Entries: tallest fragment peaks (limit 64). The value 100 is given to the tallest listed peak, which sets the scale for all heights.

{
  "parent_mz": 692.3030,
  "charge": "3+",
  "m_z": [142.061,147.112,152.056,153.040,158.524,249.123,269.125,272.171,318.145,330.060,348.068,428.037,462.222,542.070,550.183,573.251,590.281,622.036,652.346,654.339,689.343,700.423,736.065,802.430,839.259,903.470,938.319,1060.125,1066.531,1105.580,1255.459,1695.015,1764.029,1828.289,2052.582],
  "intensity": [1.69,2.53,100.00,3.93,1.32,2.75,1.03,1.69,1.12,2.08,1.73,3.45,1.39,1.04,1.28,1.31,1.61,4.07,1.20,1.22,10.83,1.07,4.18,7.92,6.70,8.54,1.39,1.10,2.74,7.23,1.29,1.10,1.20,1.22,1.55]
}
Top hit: TM[Oxidation]EGDC[Carbamidomethyl]EVAYTIVQEGEK (high)
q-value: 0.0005 | Order not shown by the fragments: T1-D5, C6-E7, E15-E17
Labelled peaks: 689.343 is y6, 903.470 is y8, 802.430 is y7, 839.259 is b7, 1066.531 is y9, 147.112 is y1, 590.281 is y5, 462.222 is y4, 938.319 is b8, 573.251 is y5-NH3, 1255.459 is b11-H2O, 550.183 is b5

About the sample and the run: Species: Caenorhabditis elegans. The sample: material: whole worm lysate, RNA bait pulldown; time: gravid adult; medium: NGM plates with E. coli HB101. Digestion: trypsin. The mass spectrometer was Q Exactive. These are deconvoluted peaks, so an ion of higher charge, the precursor included, can appear at its 1+ m/z.